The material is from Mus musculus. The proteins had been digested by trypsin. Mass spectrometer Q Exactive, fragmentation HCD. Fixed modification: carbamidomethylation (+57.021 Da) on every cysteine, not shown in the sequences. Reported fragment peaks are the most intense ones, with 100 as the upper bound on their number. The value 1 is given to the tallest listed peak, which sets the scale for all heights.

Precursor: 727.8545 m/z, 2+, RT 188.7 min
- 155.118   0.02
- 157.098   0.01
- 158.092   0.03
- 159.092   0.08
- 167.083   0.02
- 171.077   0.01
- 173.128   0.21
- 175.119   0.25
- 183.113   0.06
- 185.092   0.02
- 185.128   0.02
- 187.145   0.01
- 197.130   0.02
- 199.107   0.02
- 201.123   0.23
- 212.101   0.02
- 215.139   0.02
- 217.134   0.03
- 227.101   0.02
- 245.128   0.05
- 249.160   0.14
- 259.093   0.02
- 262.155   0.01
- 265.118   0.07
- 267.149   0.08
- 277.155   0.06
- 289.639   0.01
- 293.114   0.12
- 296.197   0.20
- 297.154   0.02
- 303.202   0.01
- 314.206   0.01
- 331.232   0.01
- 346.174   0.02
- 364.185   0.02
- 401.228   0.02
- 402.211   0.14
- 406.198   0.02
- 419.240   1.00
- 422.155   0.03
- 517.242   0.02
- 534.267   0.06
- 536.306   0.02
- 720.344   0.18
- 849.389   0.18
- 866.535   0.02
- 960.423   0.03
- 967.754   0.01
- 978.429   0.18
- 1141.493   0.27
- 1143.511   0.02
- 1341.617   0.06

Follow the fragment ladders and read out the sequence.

Taking the precursor at m/z 727.8545 with its charge of 2+, we get a neutral mass of 1453.694 Da.

From the C-terminus, the y series, with water plus one proton (19.018) as its origin:
y1 175.119: +156.101 = R
y3 419.240: +244.121 = maybe F + P, or L/I + M; order not shown
y4 534.267: +115.027 = D
y5 720.344: +186.077 = W
y6 849.389: +129.045 = E
y7 978.429: +129.040 = E
y8 1141.493: +163.064 = Y
y10 1341.617: +200.124 = maybe L/I + S, or T + V; order not shown
From the last y ion to the whole peptide (MH+): 113.08 = L/I

Take a proton (1.007) as the start and read the b series from the N-terminus:
b2 201.123: +200.116 = maybe L/I + S, or T + V; order not shown
b3 314.206: +113.083 = L/I

Given the precursor mass, the b ion at 201.123 and the y ion at 1341.617 break bonds that are 87.03 apart: S

The steps fix LSLYEEWD<gap 244.121>R, where a mass stands for residues that they leave open. I and L are not distinguished.

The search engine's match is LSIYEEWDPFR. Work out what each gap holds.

244.121 = PF (calculated 244.121)
Calculated mass 1453.688 Da; observed 1453.694 Da.

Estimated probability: 0.99
Fragment assignments: {"y3": 419.240, "y8": 1141.493, "y1": 175.119, "b2": 201.123, "a2": 173.128, "b3-H2O": 296.197, "y7": 978.429, "y5": 720.344, "y6": 849.389, "y3-NH3": 402.211, "IY-CO internal": 249.160, "YE internal": 293.114, "imm W": 159.092, "YE-CO internal": 265.118, "b2-H2O": 183.113, "IY internal": 277.155, "y4": 534.267, "y10": 1341.617, "PF internal": 245.128, "y7-H2O": 960.423, "PF-CO internal": 217.134, "y1-NH3": 158.092, "YEE internal": 422.155, "y4-NH3": 517.242, "EE internal": 259.093, "SIY internal": 364.185, "y3-H2O": 401.228, "SIY-H2O internal": 346.174, "IYE internal": 406.198, "b3": 314.206}